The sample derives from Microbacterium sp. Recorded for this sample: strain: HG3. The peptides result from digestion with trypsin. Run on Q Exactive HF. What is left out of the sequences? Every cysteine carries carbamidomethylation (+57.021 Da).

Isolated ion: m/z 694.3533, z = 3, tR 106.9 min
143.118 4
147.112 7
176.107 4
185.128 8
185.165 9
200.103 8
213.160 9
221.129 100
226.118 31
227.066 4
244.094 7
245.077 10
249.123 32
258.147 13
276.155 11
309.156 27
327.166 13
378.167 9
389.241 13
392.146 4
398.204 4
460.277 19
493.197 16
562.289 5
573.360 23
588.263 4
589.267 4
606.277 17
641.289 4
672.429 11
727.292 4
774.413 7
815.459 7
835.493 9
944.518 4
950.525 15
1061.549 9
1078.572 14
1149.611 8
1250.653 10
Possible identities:
1) TFEDLPQTAQDYVLALEK - 99%
Modified residues: none
Share of listed intensity explained: 92%
Cleavages seen: 15 of 17
Residues whose order the peaks leave open: T1-F2, P6-Q7
Peak annotations: 221.13 a_2, 249.12 b_2, 226.12 PQ internal, 309.16 PQT-H2O internal, 573.36 y_5, 460.28 y_4, 606.28 b_5, 493.20 b_4, 950.53 y_8, 1078.57 y_9, 258.15 y_2-H2O, 327.17 PQT internal, 389.24 y_3, 672.43 y_6, 276.16 y_2, 1250.65 y_11, 245.08 ED internal, 185.17 VL-CO internal, 378.17 b_3, 213.16 VL internal, 835.49 y_7, 1061.55 y_9-NH3, 1149.61 y_10, 185.13 LA internal, 200.10 AQ internal, 244.09 QD internal, 147.11 y_1, 227.07 ED-H2O internal, 641.29 PQTAQD internal, 398.20 PQTA internal, 588.26 b_5-H2O, 392.15 FED internal